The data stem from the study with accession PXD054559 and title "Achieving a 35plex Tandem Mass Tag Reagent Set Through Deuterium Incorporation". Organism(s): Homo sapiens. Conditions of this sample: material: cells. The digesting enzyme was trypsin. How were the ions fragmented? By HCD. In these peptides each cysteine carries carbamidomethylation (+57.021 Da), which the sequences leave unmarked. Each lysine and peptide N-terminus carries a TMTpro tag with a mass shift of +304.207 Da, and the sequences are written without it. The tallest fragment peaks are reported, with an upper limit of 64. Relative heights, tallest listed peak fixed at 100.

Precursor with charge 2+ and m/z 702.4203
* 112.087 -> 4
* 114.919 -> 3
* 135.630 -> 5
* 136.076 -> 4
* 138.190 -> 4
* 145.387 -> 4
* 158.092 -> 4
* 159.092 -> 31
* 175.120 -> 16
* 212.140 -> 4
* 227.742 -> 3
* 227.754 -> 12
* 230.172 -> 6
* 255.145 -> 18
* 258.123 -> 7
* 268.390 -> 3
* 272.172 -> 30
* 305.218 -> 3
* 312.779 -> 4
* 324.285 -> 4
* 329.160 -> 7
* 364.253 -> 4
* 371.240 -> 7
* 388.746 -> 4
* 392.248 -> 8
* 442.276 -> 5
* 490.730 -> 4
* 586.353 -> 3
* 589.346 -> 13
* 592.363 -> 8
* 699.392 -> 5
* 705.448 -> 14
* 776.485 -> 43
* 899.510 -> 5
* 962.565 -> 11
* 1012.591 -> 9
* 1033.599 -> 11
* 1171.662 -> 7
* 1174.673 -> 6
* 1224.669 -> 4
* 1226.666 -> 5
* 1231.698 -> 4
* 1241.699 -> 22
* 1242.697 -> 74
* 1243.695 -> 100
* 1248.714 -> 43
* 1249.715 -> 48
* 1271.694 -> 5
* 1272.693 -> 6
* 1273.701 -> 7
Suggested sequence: SLSLAWAVPR (confident)
Chemical formula: C59[13C]7H107N15[15N]2O16 | Theoretical neutral mass: 1402.8257 Da | Error: +0.2 ppm | Intensity explained: 37% | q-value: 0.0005 | Protein: Ephrin type-B receptor 4 (EPHB4, P54760) | Position in protein: 449-458 | Organism: Homo sapiens
Ions assigned:
b5+	776.485
imm W	159.092
y2+	272.172
y2-NH3+	255.145
y1+	175.120
b4+	705.448
b7+	1033.599
b6+	962.565
y9+	1012.591
b3+	592.363
b1+	392.248
y3+	371.240
AWA internal	329.160
y6+	699.392
y8+	899.510
y4+	442.276
y1-NH3+	158.092
a1+	364.253
imm R-NH3	112.087
cleaved tag	305.218